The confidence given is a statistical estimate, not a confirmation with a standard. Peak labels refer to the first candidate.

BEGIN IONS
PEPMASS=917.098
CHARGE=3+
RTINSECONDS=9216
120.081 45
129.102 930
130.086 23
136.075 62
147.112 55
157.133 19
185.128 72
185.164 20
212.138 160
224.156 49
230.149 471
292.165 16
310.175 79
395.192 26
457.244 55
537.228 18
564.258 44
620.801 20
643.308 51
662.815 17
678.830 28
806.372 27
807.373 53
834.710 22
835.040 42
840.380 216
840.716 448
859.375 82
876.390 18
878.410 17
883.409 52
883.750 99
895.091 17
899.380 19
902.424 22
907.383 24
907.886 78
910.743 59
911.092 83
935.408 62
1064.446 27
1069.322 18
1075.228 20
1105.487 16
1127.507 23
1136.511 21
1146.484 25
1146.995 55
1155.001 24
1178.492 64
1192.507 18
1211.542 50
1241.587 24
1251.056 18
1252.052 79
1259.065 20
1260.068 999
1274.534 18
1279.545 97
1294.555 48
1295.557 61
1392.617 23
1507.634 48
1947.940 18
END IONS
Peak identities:
y1 147.112
y2 310.175
y3 457.244
y5 643.308
y6 806.372
y7 935.408
y8 1064.446
y9 1192.507
y14++ 876.390
y18++ 1155.001
y19++ 1211.542
y20++ 1260.068
b2 230.149
y1-H2O 129.102
y1-NH3 130.086
y2-H2O 292.165
b2-H2O 212.138
precursor-NH3+++ 911.092
immonium F 120.081
immonium Y 136.075
y6 M+1 807.373
Call: TKPIWTRNTEDITQEEYGEFYK at M+1
Certainty: probable, 85%
Mods: none; Share of listed intensity explained: 60%; Backbone bonds with an ion: 12 of 21; Measured neutral mass: 2748.272 Da (M+1 peak); Stretches of unproven order: T1-K2, W5-N8, T9-T13, G18-E19

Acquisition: Organism: Homo sapiens. Recorded for this sample: material: cells; strain: 143B.TK- and its rho0 derivative (mixed); method: SILAC labelling, Q Exactive; silac mix: rho0 cells versus parental 143B.TK- cells; fraction: pH 4. Cleavage enzyme: trypsin. The data were collected using HCD fragmentation.